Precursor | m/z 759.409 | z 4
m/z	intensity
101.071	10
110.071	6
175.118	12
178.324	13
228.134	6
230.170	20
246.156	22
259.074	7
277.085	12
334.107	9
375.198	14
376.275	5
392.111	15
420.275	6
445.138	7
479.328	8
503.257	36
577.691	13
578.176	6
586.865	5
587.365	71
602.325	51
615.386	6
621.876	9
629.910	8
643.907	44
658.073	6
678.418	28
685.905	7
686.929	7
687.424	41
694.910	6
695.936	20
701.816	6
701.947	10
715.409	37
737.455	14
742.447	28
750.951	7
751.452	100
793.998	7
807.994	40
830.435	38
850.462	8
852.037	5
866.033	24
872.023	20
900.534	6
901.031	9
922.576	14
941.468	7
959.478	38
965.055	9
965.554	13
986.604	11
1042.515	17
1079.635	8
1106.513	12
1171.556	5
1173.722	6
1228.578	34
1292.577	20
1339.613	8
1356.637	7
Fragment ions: 175.12 [y1 +R], 246.16 [y2 +A], 375.20 [y3 +E], 503.26 [y4 +Q], 602.33 [y5 +V], 715.41 [y6 +I], 830.44 [y7 +D], 959.48 [y8 +E], 1106.51 [y9 +M[Oxidation]], 1292.58 [y11 +GE], 479.33 [b4++], 1173.72 [b6 +TD], 587.37 [b6++], 643.91 [b7++ +I], 687.42 [b8++ +S], 751.45 [b9++ +Q], 807.99 [b10++ +I], 872.02 [b11++ +Q], 900.53 [b12++ +G], 965.06 [b13++ +E], 941.47 [y8-H2O], 1042.52 [y9-CH4SO], 1171.56 [y10-CH4SO], 1228.58 [y11-CH4SO], 1356.64 [y12-CH4SO], 701.82 [y12-H2O++], 678.42 [b8-H2O++], 742.45 [b9-H2O++], 228.13 [internal VQ], 259.07 [internal EM[Oxidation]-H2O], 277.09 [internal EM[Oxidation]], 334.11 [internal GEM[Oxidation]], 392.11 [internal M[Oxidation]ED], 101.07 [immonium Q], 230.17 [cleaved tag], 901.03 [b12++ M+1], 965.55 [b13++ M+1]
Likeliest peptide: K[TMT6plex]K[TMT6plex]LETDISQIQGEM[Oxidation]EDIVQEAR [0.95]; else [TMT6plex]-KK[TMT6plex]LETDISQIQGEM[Oxidation]EDIVQEAR [0.05]
Localization is not certain.
PTMs: a TMT 6/10/11-plex tag on K1, a TMT 6/10/11-plex tag on K2 and oxidation on M14; Intensity explained: 78%; Bond coverage: 17 of 21

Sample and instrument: The sample originates from Mus musculus. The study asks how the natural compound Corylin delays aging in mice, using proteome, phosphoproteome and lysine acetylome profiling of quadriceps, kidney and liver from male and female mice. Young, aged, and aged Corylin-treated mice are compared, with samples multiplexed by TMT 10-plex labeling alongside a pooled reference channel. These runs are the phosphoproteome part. Sample details: strain: C57BL/6J; material: quadriceps muscle; extract: TiO2 phosphopeptide enrichment (acetyl-lysine flow-through); sex: female; mixed groups: young, aged, aged + Corylin, pooled reference. Protein digestion was performed with trypsin. Instrument: Orbitrap Fusion Lumos.